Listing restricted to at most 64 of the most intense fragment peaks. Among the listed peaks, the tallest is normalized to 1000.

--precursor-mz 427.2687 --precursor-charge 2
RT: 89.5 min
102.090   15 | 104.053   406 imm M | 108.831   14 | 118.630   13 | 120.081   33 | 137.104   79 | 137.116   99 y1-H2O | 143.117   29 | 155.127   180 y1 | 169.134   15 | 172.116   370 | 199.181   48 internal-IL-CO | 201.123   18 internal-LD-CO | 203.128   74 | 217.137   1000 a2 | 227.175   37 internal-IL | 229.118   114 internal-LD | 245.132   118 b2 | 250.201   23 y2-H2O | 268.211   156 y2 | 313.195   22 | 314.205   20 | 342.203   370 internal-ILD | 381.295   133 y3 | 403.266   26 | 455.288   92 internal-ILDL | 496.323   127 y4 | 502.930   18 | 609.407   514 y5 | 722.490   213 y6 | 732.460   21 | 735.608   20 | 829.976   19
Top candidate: MILDLLK[+8.0142] (confidence 95%)
Calculated monoisotopic mass: 852.5234 Da; Precursor neutral mass: 852.523 Da; Order taken from the database: none

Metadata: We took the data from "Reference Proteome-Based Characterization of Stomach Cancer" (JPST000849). The specimen is from Homo sapiens. The sample: strain: SNU-1; material: cells; health: stomach cancer; fraction: fraction 7. The protein sample was treated with trypsin for digestion. For these measurements the instrument was Q Exactive and fragmentation was done by HCD.